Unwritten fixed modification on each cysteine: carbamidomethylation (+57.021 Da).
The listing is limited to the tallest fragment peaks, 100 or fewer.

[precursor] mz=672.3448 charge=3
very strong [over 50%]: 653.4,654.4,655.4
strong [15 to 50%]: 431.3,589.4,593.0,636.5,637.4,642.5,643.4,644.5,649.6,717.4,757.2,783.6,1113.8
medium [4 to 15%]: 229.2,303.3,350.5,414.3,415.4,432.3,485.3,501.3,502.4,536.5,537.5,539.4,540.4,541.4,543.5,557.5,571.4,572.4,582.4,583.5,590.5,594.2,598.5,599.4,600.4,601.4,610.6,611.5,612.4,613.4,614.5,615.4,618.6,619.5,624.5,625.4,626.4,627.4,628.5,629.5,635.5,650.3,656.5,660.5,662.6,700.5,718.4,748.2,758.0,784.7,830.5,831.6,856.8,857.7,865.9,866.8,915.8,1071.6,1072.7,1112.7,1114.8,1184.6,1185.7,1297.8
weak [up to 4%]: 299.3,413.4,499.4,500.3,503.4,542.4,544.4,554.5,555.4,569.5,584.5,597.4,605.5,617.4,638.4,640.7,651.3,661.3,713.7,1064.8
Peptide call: not identified

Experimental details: Sample organism: Homo sapiens. Recorded for this sample: material: carotid atherosclerotic plaque tissue; clinical group: carotid atherosclerosis; method: SDS-PAGE in-gel tryptic digest, label-free LC-MS/MS; fraction: gel band 18. Cleavage enzyme: trypsin. Fragment ions were generated by CID. Low-resolution MS/MS; allow 0.5 m/z on fragment masses.